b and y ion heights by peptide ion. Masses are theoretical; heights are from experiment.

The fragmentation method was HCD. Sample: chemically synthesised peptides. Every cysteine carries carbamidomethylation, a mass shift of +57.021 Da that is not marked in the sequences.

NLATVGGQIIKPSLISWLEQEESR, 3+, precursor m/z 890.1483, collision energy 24
175.119	4	y1
228.134	61	b2
262.151	11	y2
299.171	38	b3
391.194	5	y3
400.219	22	b4
445.714	2	y7++
499.287	7	b5
520.236	9	y4
538.754	6	y8++
556.309	7	b6
582.270	7	y9++
638.812	4	y10++
640.372	2	b13++
648.295	20	y5
696.914	2	b14++
741.389	9	b8
753.456	6	b15++
777.337	48	y6
787.396	18	y13++
796.972	6	b16++
851.444	34	y14++
854.473	14	b9
907.986	12	y15++
946.554	3	b18++
964.528	9	y16++
967.557	17	b10
1028.557	5	y17++
1057.068	23	y18++
1076.501	21	y8
1085.579	100	y19++
1095.652	8	b11
1135.113	45	y20++
1163.533	36	y9
1185.637	66	y21++
1221.155	70	y22++
1276.617	11	y10
1279.737	2	b13
1389.701	2	y11
1392.821	3	b14
1476.733	2	y12
1505.905	3	b15
1573.786	20	y13

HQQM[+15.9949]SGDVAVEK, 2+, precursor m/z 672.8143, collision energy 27
147.113	42	y1
266.125	100	b2
276.155	68	y2
375.224	29	y3
394.183	11	b3
446.261	29	y4
450.187	29	b8++
476.226	5	y9++
485.706	45	b9++
535.240	11	b10++
541.219	6	b4
545.329	51	y5
604.285	48	y11++
628.251	4	b5
717.378	8	y7
800.299	50	b7
804.410	22	y8
899.368	25	b8
951.445	19	y9
970.405	68	b9
1069.473	67	b10
1079.504	69	y10
1198.516	41	b11
1207.562	21	y11

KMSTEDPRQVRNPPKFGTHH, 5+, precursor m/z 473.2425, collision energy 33
156.077	100	y1
197.595	1	y3++
226.106	1	y4++
260.143	5	b2
293.136	7	y2
299.640	22	y5++
307.496	1	y8+++
347.175	2	b3
394.183	5	y3
395.176	2	b7++
412.214	2	y7++
448.222	1	b4
451.205	33	y4
460.741	2	y8++
481.577	3	b12+++
517.762	1	y9++
546.279	1	b14+++
557.638	21	y14+++
577.265	1	b5
598.273	18	y5
638.994	1	y16+++
672.677	3	y17+++
692.292	36	b6
701.688	7	y18+++
726.368	2	y6
818.915	2	b14++
823.421	1	y7
920.474	1	y8

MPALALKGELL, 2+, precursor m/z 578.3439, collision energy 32
132.102	24	y1
229.101	25	b2
245.186	19	y2
300.138	72	b3
413.222	12	b4
431.250	2	y4
456.255	12	b9++
484.259	16	b5
512.824	100	y10++
559.345	38	y5
597.343	10	b6
672.429	40	y6
743.466	78	y7
782.459	3	b8
856.550	59	y8
911.502	24	b9
927.587	62	y9
1024.640	47	y10

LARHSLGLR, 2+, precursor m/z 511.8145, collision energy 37
175.119	100	y1
185.128	8	b2
288.203	9	y2
341.230	14	b3
341.703	14	y6++
368.217	15	b7++
419.754	7	y7++
424.759	3	b8++
455.272	8	y8++
458.309	8	y4
545.341	30	y5
565.320	7	b5
678.405	4	b6
682.399	45	y6
735.426	15	b7
848.510	9	b8

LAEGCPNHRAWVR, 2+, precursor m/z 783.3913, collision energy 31
175.119	46	y1
185.128	11	b2
274.187	7	y2
314.171	4	b3
460.267	5	y3
518.283	14	y8++
531.223	5	b5
531.304	13	y4
598.299	5	y9++
626.809	100	y10++
646.801	7	b11++
691.331	8	y11++
696.336	14	b12++
726.849	9	y12++
824.464	4	y6
1035.479	8	b9
1106.516	5	b10
1292.595	5	b11
1391.664	22	b12

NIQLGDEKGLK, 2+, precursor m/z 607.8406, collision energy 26
147.113	11	y1
228.134	54	b2
260.197	1	y2
317.218	10	y3
356.193	65	b3
445.313	8	y4
469.277	17	b4
494.277	54	y9++
550.819	26	y10++
574.356	15	y5
641.325	1	b6
689.383	8	y6
746.404	97	y7
770.368	2	b7
859.488	99	y8
898.463	1	b8
955.484	2	b9
987.547	100	y9
1068.568	11	b10

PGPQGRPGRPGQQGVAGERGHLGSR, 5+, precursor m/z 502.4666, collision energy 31
155.081	100	b2
175.119	26	y1
297.161	26	b6++
319.172	12	y3
347.185	13	y10+++
380.193	6	b4
391.723	17	y7++
438.566	8	b13+++
452.249	7	b9++
457.573	13	b14+++
484.755	25	y9++
490.596	6	b15+++
514.275	15	b16+++
520.273	86	y10++
529.286	14	b11++
533.282	30	b17+++
535.945	8	y16+++
569.807	14	y11++
576.296	12	b18+++
593.315	17	b6
598.318	40	y12++
626.337	15	y6
639.337	75	y19+++
662.347	14	y13++
747.390	9	b8
803.414	13	y16++

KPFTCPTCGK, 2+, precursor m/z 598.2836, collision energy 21
147.113	4	y1
204.134	10	y2
226.155	24	b2
364.165	7	y3
373.223	7	b3
474.271	5	b4
525.231	5	b9++
534.236	100	y9++
562.265	18	y5
634.302	9	b5
722.296	14	y6
823.344	20	y7
832.402	8	b7
970.412	39	y8
992.433	8	b8
1049.454	10	b9
1067.465	65	y9

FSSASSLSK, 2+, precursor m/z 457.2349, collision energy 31
147.113	8	y1
234.145	17	y2
235.108	29	b2
347.229	6	y3
434.261	8	y4
521.293	19	y5
592.330	19	y6
679.362	100	y7
766.394	71	y8

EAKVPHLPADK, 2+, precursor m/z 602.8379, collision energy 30
147.113	23	y1
329.182	15	b3
428.250	37	b4
430.230	50	y4
502.798	11	y9++
538.317	11	y10++
543.314	5	y5
680.373	5	y6
775.446	10	b7
777.425	100	y7
876.494	15	y8

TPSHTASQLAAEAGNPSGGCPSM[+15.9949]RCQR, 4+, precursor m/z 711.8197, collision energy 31
175.119	9	y1
199.108	6	b2
212.103	3	b4++
405.691	12	b8++
423.199	2	b4
427.192	1	y6++
462.233	27	b9++
470.201	14	y12+++
497.751	25	b10++
533.270	22	b11++
595.283	5	b6
597.791	12	b12++
612.755	6	y10++
633.310	5	b13++
656.271	11	y11++
682.315	7	b7
704.798	100	y12++
761.819	13	y13++
790.330	66	y14++
810.374	30	b8
825.848	44	y15++
890.370	29	y16++
923.458	18	b9
925.888	30	y17++
961.407	15	y18++
994.495	17	b10
1065.532	10	b11
1194.575	7	b12

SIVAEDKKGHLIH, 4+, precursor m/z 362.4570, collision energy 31
156.077	100	y1
201.123	13	b2
260.156	2	y4++
269.161	17	y2
288.666	2	y5++
316.519	2	y8+++
352.714	2	y6++
382.245	5	y3
383.212	16	y10+++
416.235	7	y11+++
416.761	18	y7++
474.275	19	y8++
519.304	3	y4
538.796	17	y9++
574.315	51	y10++
576.325	15	y5
623.849	3	y11++
704.420	11	y6
832.515	1	y7
947.542	3	y8

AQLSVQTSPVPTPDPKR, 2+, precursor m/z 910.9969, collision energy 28
175.119	14	y1
200.103	46	b2
313.187	23	b3
400.219	11	b4
400.267	97	y3
499.287	11	b5
515.294	1	y4
612.346	24	y5
627.346	11	b6
661.857	5	y12++
711.391	10	y13++
713.394	4	y6
728.394	10	b7
754.907	24	y14++
810.447	93	y7
811.449	59	y15++
815.426	14	b8
875.478	6	y16++
909.515	4	y8
1006.568	100	y9
1011.547	17	b10
1093.600	52	y10
1194.648	53	y11
1209.647	5	b12
1306.700	5	b13
1322.706	48	y12
1421.727	26	b14
1421.775	26	y13
1508.807	16	y14
1646.875	1	b16